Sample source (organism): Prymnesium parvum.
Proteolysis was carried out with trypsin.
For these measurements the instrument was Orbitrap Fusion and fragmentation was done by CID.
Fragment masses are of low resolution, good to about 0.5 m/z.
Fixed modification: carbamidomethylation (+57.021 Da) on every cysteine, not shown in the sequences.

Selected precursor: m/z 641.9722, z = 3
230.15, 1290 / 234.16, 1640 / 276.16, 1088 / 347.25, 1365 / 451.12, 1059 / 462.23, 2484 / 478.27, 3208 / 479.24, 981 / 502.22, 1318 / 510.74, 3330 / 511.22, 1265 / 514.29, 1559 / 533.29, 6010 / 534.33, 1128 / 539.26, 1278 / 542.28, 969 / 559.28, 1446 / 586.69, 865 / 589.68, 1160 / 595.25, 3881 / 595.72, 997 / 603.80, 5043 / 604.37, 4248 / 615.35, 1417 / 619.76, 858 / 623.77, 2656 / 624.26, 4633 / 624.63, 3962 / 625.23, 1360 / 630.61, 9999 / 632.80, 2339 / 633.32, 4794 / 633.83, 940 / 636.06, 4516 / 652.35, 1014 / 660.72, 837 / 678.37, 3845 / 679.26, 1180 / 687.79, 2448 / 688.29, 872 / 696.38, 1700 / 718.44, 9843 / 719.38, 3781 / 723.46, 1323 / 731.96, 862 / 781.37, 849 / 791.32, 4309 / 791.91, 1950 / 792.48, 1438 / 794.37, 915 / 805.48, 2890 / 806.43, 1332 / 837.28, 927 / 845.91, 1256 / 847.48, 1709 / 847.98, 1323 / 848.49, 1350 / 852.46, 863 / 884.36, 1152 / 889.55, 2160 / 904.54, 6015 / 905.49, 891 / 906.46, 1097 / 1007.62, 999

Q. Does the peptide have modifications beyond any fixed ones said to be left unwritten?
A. Nope.

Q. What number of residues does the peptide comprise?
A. 19 residues.

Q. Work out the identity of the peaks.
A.
234.16,y2
347.25,y3
462.23,y4
533.29,y5
604.37,y6
718.44,y7
847.48,y8
904.54,y9
624.26,y12++
884.36,y17++
678.37,b7
906.46,b9
510.74,b10++
539.26,b11++
603.80,b12++
696.38,b14++
731.96,b15++
845.91,b17++
889.55,b18++
636.06,prec-H2O+++
534.33,y5 13C
679.26,b7 13C
719.38,y7 13C
905.49,y9 13C

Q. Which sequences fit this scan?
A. GVDVHAVNNNGENAADLSK
Reliability: 0.99
Other contenders: none found

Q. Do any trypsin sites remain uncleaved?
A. The peptide contains none.

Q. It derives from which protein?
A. Uncharacterized protein (AB1Y20_000204, A0AB34K5Q0), residues 512 to 530.

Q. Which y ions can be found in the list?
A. y2, y3, y4, y5, y6, y7, y8, y9, y12 and y17.